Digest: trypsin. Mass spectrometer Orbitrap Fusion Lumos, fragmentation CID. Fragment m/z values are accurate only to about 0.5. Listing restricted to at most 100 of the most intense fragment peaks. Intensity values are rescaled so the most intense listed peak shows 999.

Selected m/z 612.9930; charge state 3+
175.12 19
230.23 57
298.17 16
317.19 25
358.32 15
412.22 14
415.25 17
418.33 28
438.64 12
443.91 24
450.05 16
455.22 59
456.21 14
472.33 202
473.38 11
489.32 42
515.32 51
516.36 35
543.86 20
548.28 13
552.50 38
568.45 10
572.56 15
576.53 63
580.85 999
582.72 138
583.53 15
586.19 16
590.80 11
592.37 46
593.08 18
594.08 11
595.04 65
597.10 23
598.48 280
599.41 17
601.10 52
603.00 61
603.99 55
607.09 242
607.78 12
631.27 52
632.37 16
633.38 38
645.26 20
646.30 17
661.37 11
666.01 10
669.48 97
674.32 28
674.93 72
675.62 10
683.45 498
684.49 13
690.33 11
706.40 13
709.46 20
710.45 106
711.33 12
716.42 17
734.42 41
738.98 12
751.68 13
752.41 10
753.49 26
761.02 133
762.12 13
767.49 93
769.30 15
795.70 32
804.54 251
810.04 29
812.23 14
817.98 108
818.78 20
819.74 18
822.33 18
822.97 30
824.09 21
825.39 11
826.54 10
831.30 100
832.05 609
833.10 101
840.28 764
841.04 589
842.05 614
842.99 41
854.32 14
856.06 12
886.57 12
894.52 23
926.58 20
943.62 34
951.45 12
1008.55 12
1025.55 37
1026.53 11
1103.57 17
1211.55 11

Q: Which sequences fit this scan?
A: (+229.16)-STASGTC(+57.02)GGK(+229.16)PAER, very high, 99%

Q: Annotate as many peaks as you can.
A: y6(2+) 443.91; y7 943.62; y8(2+) 552.50; y9(2+) 603.00; y10(2+) 631.27; y12(2+) 710.45; y13(2+) 761.02; b1 317.19; b2 418.33; b3 489.32; b5 633.38; b6 734.42; b7 894.52; b10(2+) 683.45; b12(2+) 767.49; b13(2+) 832.05; y4-17 455.22; b13-18(2+) 822.97; y4 or y7(2+) 472.33; precursor-18(3+) 607.09; y4-17 13C 456.21